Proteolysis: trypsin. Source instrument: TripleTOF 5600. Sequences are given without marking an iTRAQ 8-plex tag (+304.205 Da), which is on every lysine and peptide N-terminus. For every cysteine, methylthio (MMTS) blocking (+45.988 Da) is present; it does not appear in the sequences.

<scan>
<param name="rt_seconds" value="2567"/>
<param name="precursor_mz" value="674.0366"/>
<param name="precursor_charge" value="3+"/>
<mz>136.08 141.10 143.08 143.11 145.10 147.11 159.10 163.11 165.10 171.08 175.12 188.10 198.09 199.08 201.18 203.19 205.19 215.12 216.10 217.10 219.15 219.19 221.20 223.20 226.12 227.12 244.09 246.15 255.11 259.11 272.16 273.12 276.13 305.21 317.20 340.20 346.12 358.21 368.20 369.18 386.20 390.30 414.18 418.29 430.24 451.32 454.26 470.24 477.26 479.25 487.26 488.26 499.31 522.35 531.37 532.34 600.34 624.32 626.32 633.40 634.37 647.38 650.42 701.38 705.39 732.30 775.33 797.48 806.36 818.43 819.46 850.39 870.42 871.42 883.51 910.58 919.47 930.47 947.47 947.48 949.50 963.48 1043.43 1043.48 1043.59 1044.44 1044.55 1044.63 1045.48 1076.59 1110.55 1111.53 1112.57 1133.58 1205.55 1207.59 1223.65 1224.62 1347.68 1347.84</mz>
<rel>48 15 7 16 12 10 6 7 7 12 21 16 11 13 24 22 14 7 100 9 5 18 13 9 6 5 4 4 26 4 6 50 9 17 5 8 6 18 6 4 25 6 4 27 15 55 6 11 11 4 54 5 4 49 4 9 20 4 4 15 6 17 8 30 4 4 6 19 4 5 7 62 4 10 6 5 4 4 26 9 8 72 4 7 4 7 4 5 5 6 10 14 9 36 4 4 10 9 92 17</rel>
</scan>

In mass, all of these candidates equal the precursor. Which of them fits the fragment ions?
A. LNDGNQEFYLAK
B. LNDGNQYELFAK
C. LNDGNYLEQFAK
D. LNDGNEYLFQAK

Candidate D, LNDGNEYLFQAK. b and y ions with a match: 6 for A, 6 for B, 7 for C and 11 for D.

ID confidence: near certain, 99%
Identified fragments:
451.32  y1
522.35  y2
650.42  y3
797.48  y4
910.58  y5
418.29  b1
532.34  b2
647.38  b3
818.43  b5
947.47  b6
1110.55  b7
317.20  y3-NH3++
390.30  a1
136.08  Y immonium
305.21  intact tag